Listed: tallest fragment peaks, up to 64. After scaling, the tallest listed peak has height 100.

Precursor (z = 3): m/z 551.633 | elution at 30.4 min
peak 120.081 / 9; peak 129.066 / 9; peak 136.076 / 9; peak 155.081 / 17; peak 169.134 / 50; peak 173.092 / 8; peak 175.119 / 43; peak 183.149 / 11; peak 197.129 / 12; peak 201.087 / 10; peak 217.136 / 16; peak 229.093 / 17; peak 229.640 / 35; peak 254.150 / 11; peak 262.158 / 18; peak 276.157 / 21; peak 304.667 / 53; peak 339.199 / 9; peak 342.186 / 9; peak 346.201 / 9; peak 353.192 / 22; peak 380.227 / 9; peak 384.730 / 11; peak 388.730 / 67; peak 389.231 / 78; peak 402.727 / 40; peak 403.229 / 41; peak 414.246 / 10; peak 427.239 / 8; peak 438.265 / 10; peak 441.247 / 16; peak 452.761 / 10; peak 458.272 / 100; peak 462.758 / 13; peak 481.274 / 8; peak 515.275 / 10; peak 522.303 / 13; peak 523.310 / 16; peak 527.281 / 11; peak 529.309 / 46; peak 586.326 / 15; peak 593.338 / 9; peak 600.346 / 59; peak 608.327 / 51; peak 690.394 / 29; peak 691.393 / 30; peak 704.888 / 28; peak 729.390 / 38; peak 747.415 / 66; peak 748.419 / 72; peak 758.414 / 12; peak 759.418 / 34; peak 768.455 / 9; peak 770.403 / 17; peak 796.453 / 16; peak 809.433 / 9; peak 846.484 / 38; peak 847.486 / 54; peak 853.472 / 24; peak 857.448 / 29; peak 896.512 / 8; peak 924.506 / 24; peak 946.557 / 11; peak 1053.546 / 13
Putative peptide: LMNRAPLGAEAAPSVR (almost certain)
Formula: C70H121N23O21S
Protein match: DSBA-like thioredoxin domain-containing protein (FRAAL2315, Q0RNC5)
Residues: 172-187
What each peak is: y1 at 175.12; a2 at 217.14; y4^2 at 229.64; b6^2 at 342.19; b8^2 at 427.24; y4-NH3 at 441.25; y4 at 458.27; b9^2 at 462.76; b4 at 515.28; b10^2 at 527.28; y5 at 529.31; y6 at 600.35; y14^2 at 704.89; y7 at 729.39; a7 at 768.46; y15^2 at 770.40; b7 at 796.45; b8 at 853.47; y9 at 857.45; a9 at 896.51; b9 at 924.51; b10 at 1053.55
Looks chimeric with: RLSGHGPVVGPAFTVR (3+, m/z 550.65): b4 at 414.25; y4 at 522.30; y5 at 593.34; b6 at 608.33; y6 at 690.39; y7 at 747.42; y8 at 846.48

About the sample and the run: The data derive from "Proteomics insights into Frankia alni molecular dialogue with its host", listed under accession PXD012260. Sampled organism(s): Frankia alni ACN14a. Sample details: strain: ACN14a. Digestion protease: trypsin. Note that the instrument was Q Exactive.